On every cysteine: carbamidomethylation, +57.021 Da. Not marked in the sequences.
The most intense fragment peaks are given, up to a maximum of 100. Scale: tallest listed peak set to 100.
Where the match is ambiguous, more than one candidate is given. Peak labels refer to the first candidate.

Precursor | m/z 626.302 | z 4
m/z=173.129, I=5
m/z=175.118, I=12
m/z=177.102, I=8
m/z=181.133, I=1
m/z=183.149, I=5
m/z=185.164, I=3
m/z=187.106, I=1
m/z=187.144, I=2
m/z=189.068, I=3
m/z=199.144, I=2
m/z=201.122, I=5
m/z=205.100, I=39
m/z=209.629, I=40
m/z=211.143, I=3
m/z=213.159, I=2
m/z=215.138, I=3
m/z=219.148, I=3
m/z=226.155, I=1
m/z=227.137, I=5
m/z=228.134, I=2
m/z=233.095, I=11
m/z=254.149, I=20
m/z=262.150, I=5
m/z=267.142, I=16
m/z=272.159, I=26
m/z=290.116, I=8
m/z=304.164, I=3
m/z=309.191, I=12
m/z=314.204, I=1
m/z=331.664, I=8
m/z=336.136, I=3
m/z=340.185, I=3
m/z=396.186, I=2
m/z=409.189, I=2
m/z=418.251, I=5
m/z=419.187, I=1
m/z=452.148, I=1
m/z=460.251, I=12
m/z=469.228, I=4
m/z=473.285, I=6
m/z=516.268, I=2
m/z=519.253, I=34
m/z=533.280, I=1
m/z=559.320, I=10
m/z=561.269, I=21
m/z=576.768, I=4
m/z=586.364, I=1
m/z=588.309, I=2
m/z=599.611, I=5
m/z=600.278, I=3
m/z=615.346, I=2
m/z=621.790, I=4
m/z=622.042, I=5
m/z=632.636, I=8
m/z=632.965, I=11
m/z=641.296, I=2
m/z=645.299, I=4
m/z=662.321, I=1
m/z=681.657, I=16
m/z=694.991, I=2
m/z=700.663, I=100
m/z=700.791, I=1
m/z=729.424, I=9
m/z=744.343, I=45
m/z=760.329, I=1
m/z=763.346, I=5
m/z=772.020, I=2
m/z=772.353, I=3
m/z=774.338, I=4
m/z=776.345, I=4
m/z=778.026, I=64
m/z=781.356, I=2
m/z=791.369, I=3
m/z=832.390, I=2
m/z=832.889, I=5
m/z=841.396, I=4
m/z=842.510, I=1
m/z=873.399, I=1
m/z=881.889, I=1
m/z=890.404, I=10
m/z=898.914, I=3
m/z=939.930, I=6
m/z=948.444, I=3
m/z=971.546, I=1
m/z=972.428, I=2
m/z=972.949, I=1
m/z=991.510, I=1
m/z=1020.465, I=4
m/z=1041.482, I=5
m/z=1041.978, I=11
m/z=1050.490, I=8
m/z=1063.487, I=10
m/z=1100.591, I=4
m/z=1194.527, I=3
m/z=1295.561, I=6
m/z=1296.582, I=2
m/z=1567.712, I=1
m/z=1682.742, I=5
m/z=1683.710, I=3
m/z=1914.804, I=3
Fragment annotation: 700.663 y_17^3, 778.026 y_19^3, 744.343 y_18^3, 209.629 y_3^2, 205.100 int. TM-CO, 519.253 y_8^2, 272.159 b_3, 561.269 y_13^3, 254.149 b_3-H2O, 267.142 y_4^2, 681.657 y_16^3, 175.118 y_1, 1041.978 y_17-NH3^2, 632.965 y_15^3+i, 233.095 int. TM, 890.404 y_14-NH3^2, 331.664 y_5^2, 290.116 int. TMG, 1050.490 y_17^2, 632.636 y_15^3, 939.930 y_15-NH3^2, 622.042 prec-NH3^4, 832.889 y_13-NH3^2, 599.611 y_14^3, 262.150 y_2, 1041.482 y_17-H2O^2, 418.251 y_3, 645.299 y_5-NH3, 576.768 y_9^2, 774.338 y_6-NH3, 841.396 y_13^2, 776.345 y_12-NH3^2, 621.790 prec-H2O^4, 1020.465 y_8-NH3, 336.136 int. MGF, 791.369 y_6, 898.914 y_14^2, 189.068 int. MG, 948.444 y_15^2, 215.138 int. IT, 304.164 int. GFV, 832.390 y_13-H2O^2, 396.186 y_6^2, 187.144 int. IT-CO, 662.321 y_5, 533.280 y_4, 873.399 y_7-NH3
Call: GITMGFVDLMREDFVEEDRSR (almost certain, 99%)
Formula: C106H168N30O36S2; Theoretical neutral mass: 2501.1679 Da; Explained intensity: 77%; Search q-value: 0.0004

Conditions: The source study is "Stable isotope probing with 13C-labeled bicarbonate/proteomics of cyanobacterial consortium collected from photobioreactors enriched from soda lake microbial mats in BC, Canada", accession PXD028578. The sample originates from Phormidium sp. OSCR. Sample conditions: material: cell pellet; treatment: 13C-bicarbonate (2% 13C); setting: stirred photobioreactor, 16:8 h light:dark. Proteins were subjected to digestion with trypsin. Instrument: Q Exactive (fragmentation by HCD).